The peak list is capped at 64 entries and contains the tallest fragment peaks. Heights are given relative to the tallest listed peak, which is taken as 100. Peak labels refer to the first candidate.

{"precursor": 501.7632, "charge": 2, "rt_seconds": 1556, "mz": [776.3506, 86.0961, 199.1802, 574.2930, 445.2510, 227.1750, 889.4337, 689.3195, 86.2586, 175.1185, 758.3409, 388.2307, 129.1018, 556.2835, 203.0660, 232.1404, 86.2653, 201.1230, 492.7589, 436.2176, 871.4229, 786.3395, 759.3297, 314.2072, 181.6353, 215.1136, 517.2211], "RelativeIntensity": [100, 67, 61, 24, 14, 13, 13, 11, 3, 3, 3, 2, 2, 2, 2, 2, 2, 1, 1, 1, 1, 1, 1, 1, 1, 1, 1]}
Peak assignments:
y1 +R: 175.1185
y2 +G: 232.1404
y4 +GV: 388.2307
y5 +G: 445.2510
y6 +E: 574.2930
y7 +D: 689.3195
y8 +S: 776.3506
y9 +I: 889.4337
b2 +II: 227.1750
b3 +S: 314.2072
y2-NH3: 215.1136
y6-H2O: 556.2835
y8-H2O: 758.3409
y8-NH3: 759.3297
y9-H2O: 871.4229
y9-H2O++: 436.2176
a2: 199.1802
prec-H2O++: 492.7589
IS internal: 201.1230
SD internal: 203.0660
imm L/I: 86.0961
Top hit: IISDEGGVGR, probability 0.99
Formula: C41H71N13O16
Calculated monoisotopic mass: 1001.5142 Da
Mass error: -2.3 ppm
Explained intensity: 97%
Bond coverage: 8 of 9
Neutral mass: 1001.512 Da
Stretches of unproven order: G7-V8

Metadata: The origin of the sample is Arabidopsis thaliana. The sample: genotype: DCS2 overexpression (YFP tag); treatment: immunoprecipitation bait DCS2 (YFP tag). Digest: trypsin. MS instrument: Orbitrap Fusion | fragmentation: HCD.